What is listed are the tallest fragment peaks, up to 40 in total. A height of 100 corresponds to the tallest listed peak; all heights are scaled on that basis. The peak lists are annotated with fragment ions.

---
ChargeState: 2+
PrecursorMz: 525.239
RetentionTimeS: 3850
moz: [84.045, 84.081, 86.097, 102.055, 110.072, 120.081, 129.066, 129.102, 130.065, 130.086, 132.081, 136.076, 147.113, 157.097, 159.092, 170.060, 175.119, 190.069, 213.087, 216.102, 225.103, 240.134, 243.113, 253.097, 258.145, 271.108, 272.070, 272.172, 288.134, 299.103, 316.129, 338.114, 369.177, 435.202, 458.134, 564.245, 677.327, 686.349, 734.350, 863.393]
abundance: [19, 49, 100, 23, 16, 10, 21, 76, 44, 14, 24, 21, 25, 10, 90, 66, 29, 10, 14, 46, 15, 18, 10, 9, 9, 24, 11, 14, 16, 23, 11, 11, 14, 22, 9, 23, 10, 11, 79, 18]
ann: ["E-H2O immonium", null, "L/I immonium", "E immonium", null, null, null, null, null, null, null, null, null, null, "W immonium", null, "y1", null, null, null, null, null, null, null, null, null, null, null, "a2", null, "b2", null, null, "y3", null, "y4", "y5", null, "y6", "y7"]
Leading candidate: WEGIEMER (99%)
Mods: none
Monoisotopic mass: 1048.4648 Da
Cleavages seen: 6 of 7
From protein: Electron transfer flavoprotein-ubiquinone oxidoreductase (etfdh, A0A8C4HPZ1)
Neutral mass: 1048.463 Da
Residues whose order the peaks leave open: M6-E7

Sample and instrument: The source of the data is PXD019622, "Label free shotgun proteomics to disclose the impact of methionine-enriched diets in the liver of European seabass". The biological material was derived from Dicentrarchus labrax. Conditions of this sample: material: liver; time: 85 days of feeding. Cleavage enzyme: trypsin. The instrument in this experiment was Q Exactive.